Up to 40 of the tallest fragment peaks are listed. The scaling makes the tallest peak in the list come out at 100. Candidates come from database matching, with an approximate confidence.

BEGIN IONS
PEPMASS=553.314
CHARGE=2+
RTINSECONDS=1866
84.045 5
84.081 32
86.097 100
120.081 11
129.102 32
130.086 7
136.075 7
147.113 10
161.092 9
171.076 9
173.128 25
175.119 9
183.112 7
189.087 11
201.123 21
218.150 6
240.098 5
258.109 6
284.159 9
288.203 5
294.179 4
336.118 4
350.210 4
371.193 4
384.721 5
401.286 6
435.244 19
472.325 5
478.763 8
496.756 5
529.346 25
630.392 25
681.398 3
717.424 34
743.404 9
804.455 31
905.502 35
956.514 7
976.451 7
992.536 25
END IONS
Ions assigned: y1 (175.12), y2 (288.20), y3 (401.29), y4 (472.33), y5 (529.35), y6 (630.39), y7 (717.42), y8 (804.46), y9 (905.50), y10 (992.54), b2 (201.12), y7-H2O^2 (350.21), b2-H2O (183.11), b3-H2O (284.16), b4-H2O (371.19), a2 (173.13), int ST-CO (161.09), int ST-H2O (171.08), int ST (189.09), Imm-L/I (86.10)
Likeliest peptide: ISTSSTGAILR
Estimated probability: 99%
Formula: C46H84N14O17 | Theoretical neutral mass: 1104.6139 Da | Matched intensity: 67% | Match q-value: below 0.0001 | Precursor neutral mass: 1104.613 Da

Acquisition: The sample was taken from Maribacter sp. MAR_2009_72. Proteolysis: trypsin. Instrument: Q Exactive HF (fragmentation by HCD).